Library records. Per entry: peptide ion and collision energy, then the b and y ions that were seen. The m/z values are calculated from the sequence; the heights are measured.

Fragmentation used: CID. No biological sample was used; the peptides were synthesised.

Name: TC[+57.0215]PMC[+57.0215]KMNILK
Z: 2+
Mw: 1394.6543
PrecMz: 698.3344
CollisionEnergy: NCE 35
ms2:
  260.197: 319  # y2
  262.086: 1489  # b2
  309.686: 319  # y5 2+
  359.138: 213  # b3
  373.281: 319  # y3
  373.733: 106  # y6 2+
  389.656: 319  # b6 2+
  453.749: 319  # y7 2+
  455.176: 106  # b7 2+
  487.324: 425  # y4
  490.179: 213  # b4
  512.198: 425  # b8 2+
  519.269: 213  # y8 2+
  567.795: 10000  # y9 2+
  568.740: 4043  # b9 2+
  618.364: 851  # y5
  625.282: 745  # b10 2+
  647.811: 1702  # y10 2+
  650.209: 958  # b5
  746.459: 532  # y6
  778.304: 106  # b6
  906.490: 1170  # y7
  909.345: 319  # b7
  1023.388: 213  # b8
  1037.530: 425  # y8
  1134.583: 8296  # y9
  1136.472: 1277  # b9
  1249.556: 851  # b10

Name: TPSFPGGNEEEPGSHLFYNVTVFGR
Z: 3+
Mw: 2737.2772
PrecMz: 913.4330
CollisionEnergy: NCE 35
ms2:
  379.209: 100  # y3
  433.208: 300  # b4
  579.325: 300  # y5
  676.859: 100  # y11 2+
  678.393: 100  # y6
  762.323: 300  # b15 2+
  792.436: 300  # y7
  797.412: 1100  # y14 2+
  818.866: 800  # b16 2+
  861.934: 100  # y15 2+
  892.400: 200  # b17 2+
  955.500: 600  # y8
  990.976: 100  # y17 2+
  1076.508: 300  # y19 2+
  1080.487: 100  # b20 2+
  1102.568: 900  # y9
  1105.019: 400  # y20 2+
  1145.475: 700  # b11
  1153.545: 10000  # y21 2+
  1215.652: 400  # y10
  1227.080: 500  # y22 2+
  1270.596: 700  # y23 2+
  1352.711: 100  # y11
  1593.817: 200  # y14

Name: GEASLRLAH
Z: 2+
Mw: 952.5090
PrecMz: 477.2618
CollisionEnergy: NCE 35
ms2:
  156.077: 4399  # y1
  187.071: 1801  # b2
  227.114: 800  # y2
  258.108: 500  # b3
  305.195: 200  # y5 2+
  340.198: 800  # y3
  345.140: 300  # b4
  348.711: 1700  # y6 2+
  364.208: 100  # b7 2+
  384.230: 9399  # y7 2+
  399.727: 200  # b8 2+
  448.751: 400  # y8 2+
  458.225: 100  # b5
  496.299: 1700  # y4
  609.383: 1600  # y5
  614.326: 1100  # b6
  696.415: 2800  # y6
  727.410: 1100  # b7
  767.452: 2900  # y7
  798.447: 10000  # b8

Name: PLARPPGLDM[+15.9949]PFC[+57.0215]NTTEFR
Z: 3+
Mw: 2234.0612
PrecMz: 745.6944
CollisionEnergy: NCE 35
ms2:
  211.144: 100  # b2
  322.187: 1300  # y2
  345.208: 100  # b7 2+
  401.750: 200  # b8 2+
  438.282: 1500  # b4
  451.230: 500  # y3
  459.264: 2600  # b9 2+
  464.203: 300  # y7 2+
  532.781: 5200  # b10 2+
  535.335: 200  # b5
  552.278: 1000  # y4
  581.308: 800  # b11 2+
  586.264: 10000  # y9 2+
  632.388: 200  # b6
  653.325: 1300  # y5
  654.842: 2800  # b12 2+
  659.781: 2200  # y10 2+
  689.409: 700  # b7
  717.295: 900  # y11 2+
  734.857: 2000  # b13 2+
  767.368: 2300  # y6
  791.879: 600  # b14 2+
  802.493: 1300  # b8
  842.403: 1500  # b15 2+
  850.874: 300  # y14 2+
  892.927: 300  # b16 2+
  899.400: 3301  # y15 2+
  917.520: 3000  # b9
  927.399: 4800  # y7
  957.448: 2000  # b17 2+
  977.451: 1300  # y16 2+
  1012.969: 7202  # y17 2+
  1030.982: 600  # b18 2+
  1064.556: 4800  # b10
  1069.511: 1700  # y18 2+
  1074.467: 800  # y8
  1171.520: 5298  # y9
  1308.677: 200  # b12
  1318.555: 700  # y10

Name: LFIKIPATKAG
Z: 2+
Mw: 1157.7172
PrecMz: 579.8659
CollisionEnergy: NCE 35
ms2:
  261.160: 3125  # b2
  272.658: 104  # y6 2+
  275.171: 417  # y3
  329.200: 625  # y7 2+
  356.741: 833  # b6 2+
  374.244: 1666  # b3
  376.219: 417  # y4
  392.260: 729  # b7 2+
  393.248: 312  # y8 2+
  442.784: 729  # b8 2+
  447.256: 1459  # y5
  449.790: 2500  # y9 2+
  502.339: 417  # b4
  506.831: 2396  # b9 2+
  523.324: 2812  # y10 2+
  542.350: 10000  # b10 2+
  544.309: 7188  # y6
  615.423: 3645  # b5
  657.393: 2917  # y7
  712.476: 312  # b6
  783.513: 1146  # b7
  785.488: 2188  # y8
  884.560: 2188  # b8
  898.572: 2917  # y9
  1012.655: 521  # b9
  1045.641: 104  # y10

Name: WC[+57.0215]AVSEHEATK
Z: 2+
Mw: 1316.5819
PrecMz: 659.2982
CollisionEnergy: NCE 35
ms2:
  248.160: 300  # y2
  319.198: 1500  # y3
  347.117: 2700  # b2
  401.190: 300  # y7 2+
  418.154: 2400  # b3
  448.240: 700  # y4
  450.725: 100  # y8 2+
  486.243: 400  # y9 2+
  500.203: 300  # b8 2+
  517.223: 1200  # b4
  535.722: 200  # b9 2+
  566.259: 2200  # y10 2+
  585.299: 1600  # y5
  586.245: 800  # b10 2+
  604.255: 200  # b5
  714.342: 1100  # y6
  733.297: 200  # b6
  801.374: 6299  # y7
  870.356: 500  # b7
  900.442: 3601  # y8
  971.479: 10000  # y9
  999.399: 700  # b8
  1070.436: 700  # b9
  1131.510: 700  # y10
  1171.484: 700  # b10

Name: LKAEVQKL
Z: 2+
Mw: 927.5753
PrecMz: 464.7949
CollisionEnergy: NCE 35
ms2:
  242.186: 2500  # b2
  260.197: 900  # y2
  313.223: 500  # b3
  335.200: 200  # b6 2+
  388.255: 400  # y3
  399.248: 1600  # b7 2+
  408.253: 5498  # y7 2+
  442.266: 1700  # b4
  487.324: 1000  # y4
  541.334: 800  # b5
  616.366: 1200  # y5
  669.393: 2100  # b6
  687.404: 10000  # y6
  797.488: 1000  # b7
  815.499: 400  # y7

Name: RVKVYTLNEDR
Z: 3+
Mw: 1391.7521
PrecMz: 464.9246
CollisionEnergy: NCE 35
ms2:
  175.119: 2400  # y1
  192.640: 400  # b3 2+
  242.174: 400  # b4 2+
  256.177: 500  # b2
  267.119: 200  # y4 2+
  290.146: 3899  # y2
  323.705: 1200  # b5 2+
  374.229: 800  # b6 2+
  384.272: 1700  # b3
  419.188: 2600  # y3
  430.771: 1000  # b7 2+
  455.717: 1400  # y7 2+
  483.340: 1600  # b4
  487.793: 600  # b8 2+
  533.231: 10000  # y4
  552.314: 1700  # b9 2+
  569.299: 200  # y9 2+
  609.828: 3101  # b10 2+
  618.833: 600  # y10 2+
  646.404: 6201  # b5
  747.451: 2900  # b6
  860.535: 200  # b7
  910.427: 400  # y7

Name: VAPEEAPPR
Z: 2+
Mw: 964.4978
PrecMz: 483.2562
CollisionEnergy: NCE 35
ms2:
  369.224: 500  # y3
  398.203: 10000  # y7 2+
  433.722: 100  # y8 2+
  440.262: 200  # y4
  569.304: 100  # y5
  597.288: 500  # b6
  795.400: 500  # y7